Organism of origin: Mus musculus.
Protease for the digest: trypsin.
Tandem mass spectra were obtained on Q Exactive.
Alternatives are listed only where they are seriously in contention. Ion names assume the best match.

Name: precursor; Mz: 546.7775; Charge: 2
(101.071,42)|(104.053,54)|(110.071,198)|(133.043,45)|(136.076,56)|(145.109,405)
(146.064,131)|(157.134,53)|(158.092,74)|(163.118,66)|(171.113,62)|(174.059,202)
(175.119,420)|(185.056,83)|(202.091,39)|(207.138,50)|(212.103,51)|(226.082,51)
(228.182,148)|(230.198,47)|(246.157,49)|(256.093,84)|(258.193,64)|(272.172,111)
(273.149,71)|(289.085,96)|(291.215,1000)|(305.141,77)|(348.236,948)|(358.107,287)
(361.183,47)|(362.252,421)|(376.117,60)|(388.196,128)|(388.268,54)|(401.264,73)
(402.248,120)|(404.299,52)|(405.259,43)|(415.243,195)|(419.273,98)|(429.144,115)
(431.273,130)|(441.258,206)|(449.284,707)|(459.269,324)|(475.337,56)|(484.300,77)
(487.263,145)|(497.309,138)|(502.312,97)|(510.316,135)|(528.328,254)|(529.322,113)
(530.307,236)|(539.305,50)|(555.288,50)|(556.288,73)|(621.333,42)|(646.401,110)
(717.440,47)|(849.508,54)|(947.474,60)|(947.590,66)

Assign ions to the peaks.
291.22 y(1), 419.27 y(2), 646.40 y(4), 717.44 y(5), 174.06 b(1), 289.09 b(2), 376.12 b(3), 401.26 y(2)-18, 402.25 y(2)-17, 529.32 y(3)-18, 530.31 y(3)-17, 358.11 b(3)-18, 429.14 b(4)-18, 146.06 a(1), 101.07 Q immonium, 104.05 M immonium, 145.11 tag ion

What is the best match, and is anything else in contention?
[Acetyl]-MDSAVQQK[iTRAQ4plex]
Estimated confidence: near certain